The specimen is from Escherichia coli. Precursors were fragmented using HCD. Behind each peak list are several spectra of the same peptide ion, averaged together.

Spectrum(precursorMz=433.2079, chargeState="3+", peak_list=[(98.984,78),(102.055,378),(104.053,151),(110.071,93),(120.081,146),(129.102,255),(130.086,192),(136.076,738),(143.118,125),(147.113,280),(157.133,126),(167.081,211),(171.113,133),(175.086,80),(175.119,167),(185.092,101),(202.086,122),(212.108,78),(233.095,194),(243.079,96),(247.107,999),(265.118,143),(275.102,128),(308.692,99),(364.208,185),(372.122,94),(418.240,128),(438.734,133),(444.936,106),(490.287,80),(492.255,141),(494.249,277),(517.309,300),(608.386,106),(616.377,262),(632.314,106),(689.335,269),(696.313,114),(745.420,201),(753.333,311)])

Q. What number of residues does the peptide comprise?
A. The peptide has 10 residues.

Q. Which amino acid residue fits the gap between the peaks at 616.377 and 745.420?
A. The residue mass of glutamate (E) is 129.043, which matches the gap of 129.043.

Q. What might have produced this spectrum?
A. EYEMEVVRDK (firm)

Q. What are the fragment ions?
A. 102.055 [a1] | 104.053 [imm(M)] | 129.102 [y1-18] | 130.086 [y1-17] | 136.076 [imm(Y)] | 147.113 [y1] | 265.118 [a2] | 275.102 [b2-18] | 308.692 [y5(2+)] | 364.208 [y6-18(2+)] | 418.240 [y3] | 438.734 [y7(2+)] | 494.249 [y8-18(2+)] | 517.309 [y4] | 616.377 [y5] | 745.420 [y6]

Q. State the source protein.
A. Carbamoyl phosphate synthase large chain (carB, P00968), residues 215 to 224.

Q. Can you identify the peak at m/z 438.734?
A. Assignment for m/z 438.734: y7(2+), i.e. the last 7 residues (MEVVRDK), charge 2+.

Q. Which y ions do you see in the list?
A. y1, y3, y4, y5, y6 and y7.